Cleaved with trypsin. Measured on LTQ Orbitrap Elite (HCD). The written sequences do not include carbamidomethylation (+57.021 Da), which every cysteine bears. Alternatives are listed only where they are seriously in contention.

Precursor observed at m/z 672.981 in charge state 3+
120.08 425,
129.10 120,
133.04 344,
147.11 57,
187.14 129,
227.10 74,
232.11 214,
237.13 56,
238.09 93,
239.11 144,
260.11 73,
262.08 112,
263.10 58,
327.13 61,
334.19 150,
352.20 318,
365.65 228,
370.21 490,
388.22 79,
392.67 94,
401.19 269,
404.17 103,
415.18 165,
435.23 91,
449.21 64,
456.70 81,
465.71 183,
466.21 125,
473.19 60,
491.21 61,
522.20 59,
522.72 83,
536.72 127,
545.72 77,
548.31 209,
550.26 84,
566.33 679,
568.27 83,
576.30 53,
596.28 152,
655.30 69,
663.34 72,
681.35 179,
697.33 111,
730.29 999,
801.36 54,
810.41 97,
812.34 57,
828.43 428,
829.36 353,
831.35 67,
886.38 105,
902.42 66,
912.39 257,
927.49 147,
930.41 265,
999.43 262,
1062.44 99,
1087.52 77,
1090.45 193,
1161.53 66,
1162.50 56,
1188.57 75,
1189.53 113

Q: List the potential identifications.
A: SCRPNDVTCVFDPVHTI (confidence 99%)

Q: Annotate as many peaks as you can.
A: 730.29 = b6 | 566.33 = y5 | 370.21 = y3 | 828.43 = y7 | 120.08 = immonium F | 829.36 = b7 | 133.04 = immonium C(cam) | 352.20 = y3-H2O | 930.41 = b8 | 912.39 = b8-H2O | 365.65 = b6 2+ | 232.11 = CV-CO internal | 548.31 = y5-H2O | 1090.45 = b9 | 465.71 = b8 2+ | 681.35 = y6 | 415.18 = b7 2+ | 334.19 = PVH internal | 927.49 = y8 | 239.11 = HT internal | 536.72 = b9-H2O 2+ | 262.08 = TC internal | 404.17 = b3 | 1062.44 = a9 | 810.41 = y7-H2O | 435.23 = PVHT internal | 456.70 = b8-H2O 2+ | 1087.52 = y9 | 545.72 = b9 2+ | 1188.57 = y10 | 260.11 = CV internal | 663.34 = y6-H2O | 449.21 = DPVH internal | 327.13 = PND internal | 263.10 = FD internal | 812.34 = b7-NH3 | 237.13 = VH internal